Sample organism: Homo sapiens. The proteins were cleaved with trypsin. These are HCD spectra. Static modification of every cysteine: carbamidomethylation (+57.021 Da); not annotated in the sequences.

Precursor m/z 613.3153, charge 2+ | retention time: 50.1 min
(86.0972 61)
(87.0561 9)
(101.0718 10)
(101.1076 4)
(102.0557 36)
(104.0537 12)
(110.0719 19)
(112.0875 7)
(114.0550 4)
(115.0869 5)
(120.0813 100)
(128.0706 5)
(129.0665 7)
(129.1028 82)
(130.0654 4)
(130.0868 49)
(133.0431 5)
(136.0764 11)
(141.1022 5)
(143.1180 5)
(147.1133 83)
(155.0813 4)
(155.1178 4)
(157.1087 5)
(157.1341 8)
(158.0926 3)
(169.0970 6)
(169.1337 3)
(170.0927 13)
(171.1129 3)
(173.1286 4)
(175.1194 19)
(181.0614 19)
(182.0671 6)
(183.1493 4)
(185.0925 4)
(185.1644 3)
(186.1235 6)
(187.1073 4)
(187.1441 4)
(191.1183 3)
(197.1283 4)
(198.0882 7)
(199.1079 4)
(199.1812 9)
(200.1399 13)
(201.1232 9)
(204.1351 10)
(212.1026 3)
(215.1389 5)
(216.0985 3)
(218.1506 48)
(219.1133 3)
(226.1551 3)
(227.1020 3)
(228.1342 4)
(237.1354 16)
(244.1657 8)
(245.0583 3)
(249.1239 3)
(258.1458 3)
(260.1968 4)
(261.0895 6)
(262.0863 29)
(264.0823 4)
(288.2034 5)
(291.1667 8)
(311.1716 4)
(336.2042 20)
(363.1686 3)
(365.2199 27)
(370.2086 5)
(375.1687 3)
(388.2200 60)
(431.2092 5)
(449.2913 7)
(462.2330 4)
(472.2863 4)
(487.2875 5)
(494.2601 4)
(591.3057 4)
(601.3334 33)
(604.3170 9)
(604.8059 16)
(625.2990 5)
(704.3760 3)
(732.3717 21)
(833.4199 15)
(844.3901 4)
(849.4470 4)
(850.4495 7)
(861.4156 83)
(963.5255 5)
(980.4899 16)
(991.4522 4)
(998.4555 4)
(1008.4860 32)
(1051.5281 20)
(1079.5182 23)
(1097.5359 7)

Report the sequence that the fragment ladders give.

The precursor m/z of 613.3153 at charge 2+ translates to a neutral mass of 1224.616 Da.

y series, reading in from the C-terminus, initial value water plus a proton (19.018):
y1 147.1133: +128.0955 = K
y2 218.1506: +71.0373 = A
y3 365.2199: +147.0693 = F
y4 494.2601: +129.0402 = E
y5 625.2990: +131.0389 = M
The last y ion falls 600.32 short of MH+, which corresponds to a gap (residues unknown)

The b series goes from the N-terminus, and its starting value is a proton (1.007):
b 472.2863: +471.2790 = a gap (residues unknown)
b 601.3334: +129.0471 = E
b 732.3717: +131.0383 = M
b 861.4156: +129.0439 = E
b 1008.4860: +147.0704 = F
b 1079.5182: +71.0322 = A
From the final b ion to the full peptide (MH+, water subtracted): 128.09 = K

What the steps support is <471.2790>EMEFAK; they leave the rest open.

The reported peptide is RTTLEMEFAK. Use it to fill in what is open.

- RTTL: calculated 471.281, observed 471.2790
Whole peptide: calculated 1224.617 Da, measured 1224.616.

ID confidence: 99%
Explained peaks: imm. L/I = 86.0972, imm. K = 101.1076, imm. E = 102.0557, imm. M = 104.0537, imm. R-NH3 = 112.0875, imm. F = 120.0813, y1-H2O = 129.1028, y1-NH3 = 130.0868, y1 = 147.1133, int(TL-CO) = 187.1441, int(FA-CO) = 191.1183, int(TL-H2O) = 197.1283, y2-H2O = 200.1399, y2-NH3 = 201.1232, int(TL) = 215.1389, y2 = 218.1506, int(FA) = 219.1133, int(EM) = 261.0895, y3 = 365.2199, b7++ = 431.2092, b4 = 472.2863, y4 = 494.2601, b5 = 601.3334, parent-H2O++ = 604.3170, parent-NH3++ = 604.8059, y5 = 625.2990, a6 = 704.3760, b6 = 732.3717, a7 = 833.4199, b7-NH3 = 844.3901, b7 = 861.4156, a8 = 980.4899, b8-NH3 = 991.4522, b8 = 1008.4860, y9-H2O = 1051.5281, b9 = 1079.5182